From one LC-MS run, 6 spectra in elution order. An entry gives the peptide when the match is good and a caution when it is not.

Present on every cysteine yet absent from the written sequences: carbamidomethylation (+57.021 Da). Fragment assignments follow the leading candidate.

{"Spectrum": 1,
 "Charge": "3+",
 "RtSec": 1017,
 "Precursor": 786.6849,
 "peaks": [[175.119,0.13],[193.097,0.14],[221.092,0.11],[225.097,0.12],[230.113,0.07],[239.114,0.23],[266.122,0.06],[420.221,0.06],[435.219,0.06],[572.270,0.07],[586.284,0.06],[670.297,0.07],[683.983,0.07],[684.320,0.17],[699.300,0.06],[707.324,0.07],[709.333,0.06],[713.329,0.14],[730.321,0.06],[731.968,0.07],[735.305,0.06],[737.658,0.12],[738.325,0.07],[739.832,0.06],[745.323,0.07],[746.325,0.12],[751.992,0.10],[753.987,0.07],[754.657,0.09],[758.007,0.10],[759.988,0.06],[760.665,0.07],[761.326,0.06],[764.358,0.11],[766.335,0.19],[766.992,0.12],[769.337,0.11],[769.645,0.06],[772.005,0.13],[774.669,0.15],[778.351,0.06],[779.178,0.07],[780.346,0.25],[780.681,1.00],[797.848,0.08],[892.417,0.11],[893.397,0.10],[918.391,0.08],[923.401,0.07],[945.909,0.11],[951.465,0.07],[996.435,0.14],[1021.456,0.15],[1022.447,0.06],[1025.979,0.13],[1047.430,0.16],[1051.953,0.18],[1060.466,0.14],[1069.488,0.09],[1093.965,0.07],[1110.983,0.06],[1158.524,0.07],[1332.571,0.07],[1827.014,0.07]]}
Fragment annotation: p-18(3+) at 780.681, y18-18(2+) at 1060.466, a2 at 193.097, y18(3+) at 713.329, y17(2+) at 1025.979, b2 at 221.092, y18(2+) at 1069.488, y15-17(2+) at 918.391, b11-18 at 1332.571, y8 at 951.465, y5 at 572.270, y4 at 435.219, y10(2+) at 586.284, y6 at 709.333
Candidate peptides: {"GYSPTHR(cit)EEEYGKNHHNSSK": "50%", "GYSPTHREEEYGKN(deam)HHNSSK": "5%", "other": "45%"}

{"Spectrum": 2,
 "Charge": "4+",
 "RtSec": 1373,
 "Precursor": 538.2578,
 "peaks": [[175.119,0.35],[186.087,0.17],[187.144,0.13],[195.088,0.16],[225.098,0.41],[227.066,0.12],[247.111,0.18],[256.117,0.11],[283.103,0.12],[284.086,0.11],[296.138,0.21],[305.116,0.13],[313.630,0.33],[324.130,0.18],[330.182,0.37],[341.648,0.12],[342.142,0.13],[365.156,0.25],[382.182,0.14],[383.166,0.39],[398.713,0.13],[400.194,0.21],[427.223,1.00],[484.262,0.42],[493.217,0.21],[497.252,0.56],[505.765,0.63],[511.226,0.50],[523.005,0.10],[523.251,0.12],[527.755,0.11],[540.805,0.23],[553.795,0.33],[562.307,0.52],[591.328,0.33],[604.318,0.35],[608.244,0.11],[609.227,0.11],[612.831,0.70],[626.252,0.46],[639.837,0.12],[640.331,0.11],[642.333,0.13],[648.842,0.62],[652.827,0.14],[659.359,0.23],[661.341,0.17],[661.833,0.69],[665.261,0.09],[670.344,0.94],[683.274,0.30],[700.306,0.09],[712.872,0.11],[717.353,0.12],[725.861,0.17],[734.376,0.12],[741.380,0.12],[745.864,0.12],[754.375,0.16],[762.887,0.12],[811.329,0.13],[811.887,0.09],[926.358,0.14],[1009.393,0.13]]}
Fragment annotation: y8(2+) at 427.223, y12(2+) at 670.344, y11(2+) at 612.831, y12-17(2+) at 661.833, y9(2+) at 505.765, y9-17(2+) at 497.252, y5 at 562.307, b5 at 511.226, b6 at 626.252, b2 at 225.098, b4 at 383.166, y6(2+) at 330.182, y11-17(2+) at 604.318, y1 at 175.119, b6(2+) at 313.630, y10-17(2+) at 553.795, b7 at 683.274, b4-18 at 365.156, y6 at 659.359, b3 at 296.138, b5-18 at 493.217, b5-18(2+) at 247.111, int(GQ) at 186.087, y12-18(2+) at 661.341, y13-17(2+) at 725.861, y14-17(2+) at 754.375, int(GH) at 195.088, b9 at 926.358, b8 at 811.329, y6-17 at 642.333, b7(2+) at 342.142, y7(2+) at 398.713, b10-18 at 1009.393, b6-17(2+) at 305.116, y13(2+) at 734.376, y14(2+) at 762.887, b6-17 at 609.227, b5(2+) at 256.117, b6-18 at 608.244, y15-17(2+) at 811.887, b7-18 at 665.261
Candidate peptides: {"HSASQDGQDTIR(cit)GHPGSSRR": "90%"}
Calculated mass: 2149.0009 Da | Protein's organism: Homo sapiens

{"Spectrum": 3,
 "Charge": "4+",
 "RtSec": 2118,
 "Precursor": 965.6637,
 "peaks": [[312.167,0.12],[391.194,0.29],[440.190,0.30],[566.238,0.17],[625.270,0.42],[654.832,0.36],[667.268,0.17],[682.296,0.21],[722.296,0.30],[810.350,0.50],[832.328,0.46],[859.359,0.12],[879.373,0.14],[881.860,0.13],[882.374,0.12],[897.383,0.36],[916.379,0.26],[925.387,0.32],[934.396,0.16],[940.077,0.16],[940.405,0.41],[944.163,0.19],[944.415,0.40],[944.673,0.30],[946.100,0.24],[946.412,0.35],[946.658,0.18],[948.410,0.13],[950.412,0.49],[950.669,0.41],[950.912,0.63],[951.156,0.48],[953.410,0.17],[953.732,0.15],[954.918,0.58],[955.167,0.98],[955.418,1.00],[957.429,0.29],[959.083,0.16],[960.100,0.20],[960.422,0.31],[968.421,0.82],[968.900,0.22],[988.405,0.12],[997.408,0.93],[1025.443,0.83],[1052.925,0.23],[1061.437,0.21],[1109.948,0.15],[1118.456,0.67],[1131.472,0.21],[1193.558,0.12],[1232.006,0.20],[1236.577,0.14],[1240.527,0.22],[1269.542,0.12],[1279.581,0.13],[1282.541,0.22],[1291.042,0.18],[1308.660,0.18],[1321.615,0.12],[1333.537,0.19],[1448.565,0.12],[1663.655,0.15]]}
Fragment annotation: y19(2+) at 997.408, b11 at 1025.443, b10 at 968.421, b8 at 810.350, b10-18 at 950.412, y15(2+) at 832.328, b6 at 625.270, b9 at 897.383, y17(2+) at 925.387, b4 at 440.190, y6 at 722.296, y3 at 391.194, y8 at 916.379, y20-17(2+) at 1052.925, y18(2+) at 968.900, y23(2+) at 1240.527, y24-17(2+) at 1282.541, b7 at 682.296, y10 at 1131.472, y20(2+) at 1061.437, y23-17(2+) at 1232.006, y12 at 1333.537, y24(2+) at 1291.042, y12(2+) at 667.268, y10(2+) at 566.238, y21-18(2+) at 1109.948, y15 at 1663.655, b9-18 at 879.373, y16(2+) at 881.860, y13 at 1448.565, y19-18(2+) at 988.405, y7 at 859.359
Candidate peptides: {"HSQSGQGQSAGPRTSRN(deam)QGSSVSQDSDSQGHSEDSER with an M+1 precursor": "70%", "HSQSGQGQSAGPRTSRNQGSSVSQDSDSQGHSEDSER with an M+2 precursor": "10%", "HSQSGQGQSAGPRTSRNQ(deam)GSSVSQDSDSQGHSEDSER with an M+1 precursor": "5%"}
Protein's organism: Homo sapiens

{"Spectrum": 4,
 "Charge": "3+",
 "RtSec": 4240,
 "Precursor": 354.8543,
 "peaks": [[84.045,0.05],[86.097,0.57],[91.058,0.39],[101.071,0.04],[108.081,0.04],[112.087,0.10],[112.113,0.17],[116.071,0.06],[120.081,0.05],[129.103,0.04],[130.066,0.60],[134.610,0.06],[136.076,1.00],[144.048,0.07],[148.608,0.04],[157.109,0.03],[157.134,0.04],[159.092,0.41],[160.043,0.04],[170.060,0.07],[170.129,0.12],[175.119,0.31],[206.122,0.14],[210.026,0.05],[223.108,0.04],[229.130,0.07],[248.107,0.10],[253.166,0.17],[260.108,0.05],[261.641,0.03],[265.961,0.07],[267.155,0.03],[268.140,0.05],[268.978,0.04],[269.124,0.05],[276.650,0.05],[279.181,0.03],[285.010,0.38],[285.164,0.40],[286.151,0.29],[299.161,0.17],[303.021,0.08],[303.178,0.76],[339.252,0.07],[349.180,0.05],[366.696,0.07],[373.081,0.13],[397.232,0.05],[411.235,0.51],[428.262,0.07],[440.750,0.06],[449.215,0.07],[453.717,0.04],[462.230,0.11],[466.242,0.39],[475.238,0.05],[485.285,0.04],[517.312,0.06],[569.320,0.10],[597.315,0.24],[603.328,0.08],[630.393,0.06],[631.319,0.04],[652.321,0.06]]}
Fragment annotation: immonium Y at 136.076, y2 at 303.178, immonium L/I at 86.097, b3 at 411.235, immonium W at 159.092, y3 at 466.242, y1 at 175.119, y2-17 at 286.151, b4 at 597.315, a1 at 112.113, b4(2+) at 299.161, b3(2+) at 206.122, y6(2+) at 462.230, a4 at 569.320, immonium R-17 at 112.087, y3-17 at 449.215, y4 at 652.321, p-17(3+) at 349.180, immonium Q-17 at 84.045, immonium Q at 101.071, y6-17(2+) at 453.717, b2(2+) at 148.608, b2-17 at 279.181, y1-18 at 157.109
Candidate peptides: {"(+26)-IRDWYQR": "85%", "other": "15%"}
Calculated mass: 1061.5407 Da

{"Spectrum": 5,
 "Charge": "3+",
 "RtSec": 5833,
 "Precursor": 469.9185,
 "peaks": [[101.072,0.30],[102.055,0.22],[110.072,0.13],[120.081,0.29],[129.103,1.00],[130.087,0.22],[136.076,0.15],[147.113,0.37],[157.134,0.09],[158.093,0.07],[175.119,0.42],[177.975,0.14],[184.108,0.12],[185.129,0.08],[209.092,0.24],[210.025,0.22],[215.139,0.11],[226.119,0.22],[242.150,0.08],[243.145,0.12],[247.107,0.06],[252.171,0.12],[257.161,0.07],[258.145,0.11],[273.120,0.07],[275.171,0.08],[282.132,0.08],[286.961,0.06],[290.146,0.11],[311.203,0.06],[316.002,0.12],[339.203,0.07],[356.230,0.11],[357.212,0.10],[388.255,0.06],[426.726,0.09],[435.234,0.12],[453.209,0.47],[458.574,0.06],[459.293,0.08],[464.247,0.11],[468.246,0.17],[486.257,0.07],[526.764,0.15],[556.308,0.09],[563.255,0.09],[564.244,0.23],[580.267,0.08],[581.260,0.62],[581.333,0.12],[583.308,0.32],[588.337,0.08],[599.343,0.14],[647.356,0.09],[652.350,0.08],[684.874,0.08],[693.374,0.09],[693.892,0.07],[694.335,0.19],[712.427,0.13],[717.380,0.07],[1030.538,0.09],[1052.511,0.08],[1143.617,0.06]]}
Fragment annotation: y1-18 at 129.103, y1 at 147.113, y10(2+) at 583.308, immonium Q at 101.072, immonium E at 102.055, b2-17 at 226.119, y1-17 at 130.087, y9(2+) at 526.764, b2 at 243.145, p-17(3+) at 464.247, b3 at 356.230, y2-17 at 258.145, y7(2+) at 426.726, y11(2+) at 647.356, b5 at 556.308, y2 at 275.171, y5 at 588.337, y4 at 459.293, y9 at 1052.511, b3-17 at 339.203, y2-18 at 257.161, y3 at 388.255
Candidate peptides: {"NKLAELEEALQK plus a sodium ion in place of a proton (+21.982 Da), site not determined": "90%"}
Protein's organism: Homo sapiens

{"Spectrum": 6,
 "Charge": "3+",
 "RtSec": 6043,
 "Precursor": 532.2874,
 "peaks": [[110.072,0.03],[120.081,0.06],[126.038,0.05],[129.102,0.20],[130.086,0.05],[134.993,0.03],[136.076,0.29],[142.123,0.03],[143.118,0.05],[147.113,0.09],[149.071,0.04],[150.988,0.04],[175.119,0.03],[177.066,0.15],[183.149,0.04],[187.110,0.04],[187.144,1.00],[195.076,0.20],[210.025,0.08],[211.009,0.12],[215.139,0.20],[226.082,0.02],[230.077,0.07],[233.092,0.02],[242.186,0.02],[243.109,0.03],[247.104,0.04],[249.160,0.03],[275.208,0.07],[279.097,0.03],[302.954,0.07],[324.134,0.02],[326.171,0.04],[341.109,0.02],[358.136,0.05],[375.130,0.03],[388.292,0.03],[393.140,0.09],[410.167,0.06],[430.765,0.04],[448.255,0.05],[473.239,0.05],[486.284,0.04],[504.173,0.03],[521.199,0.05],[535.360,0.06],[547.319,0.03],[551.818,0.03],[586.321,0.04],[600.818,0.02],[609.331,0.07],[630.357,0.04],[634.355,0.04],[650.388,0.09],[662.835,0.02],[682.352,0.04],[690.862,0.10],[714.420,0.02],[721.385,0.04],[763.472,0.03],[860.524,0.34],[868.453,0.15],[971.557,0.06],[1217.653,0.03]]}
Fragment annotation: a2 at 187.144, y7 at 860.524, immonium Y at 136.076, b2 at 215.139, y1-18 at 129.102, y11(2+) at 690.862, y5 at 650.388, int(YN(deam)N) at 393.140, y1 at 147.113, y2 at 275.208, int(N(deam)N) at 230.077, y10(2+) at 609.331, y4 at 535.360, y8-17 at 971.557, immonium F at 120.081, int(YN(deam)NQ) at 521.199, int(N(deam)NQ) at 358.136, int(PIDF) at 473.239, y1-17 at 130.086, int(PID) at 326.171, y8-17(2+) at 486.284, y7(2+) at 430.765, y11-17(2+) at 682.352, int(PIDFL) at 586.321, y6 at 763.472, int(NQ) at 243.109, y10 at 1217.653, int(YN(deam)) at 279.097, y3 at 388.292, y9(2+) at 551.818, int(LK) at 242.186, int(PIDFLK) at 714.420, y10-17(2+) at 600.818
Candidate peptides: {"TLYN(deam)NQPIDFLKK": "85%", "TLYNN(deam)QPIDFLKK": "15%"}
Calculated mass: 1593.8403 Da | Protein's organism: Homo sapiens

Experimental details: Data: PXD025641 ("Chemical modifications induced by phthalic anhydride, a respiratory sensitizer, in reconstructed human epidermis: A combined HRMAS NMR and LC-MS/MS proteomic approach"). Source species: Homo sapiens. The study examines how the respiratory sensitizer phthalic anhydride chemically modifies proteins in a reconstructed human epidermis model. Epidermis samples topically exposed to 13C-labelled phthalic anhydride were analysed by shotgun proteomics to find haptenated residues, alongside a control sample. Proteins precipitated with ammonium acetate in methanol, reduced with DTT, alkylated with iodoacetamide, trypsin digested; C18 nanoLC (160 min gradient), Orbitrap with HCD fragmentation, data-dependent MS/MS. Digest: trypsin. The spectra were recorded on Q Exactive HF.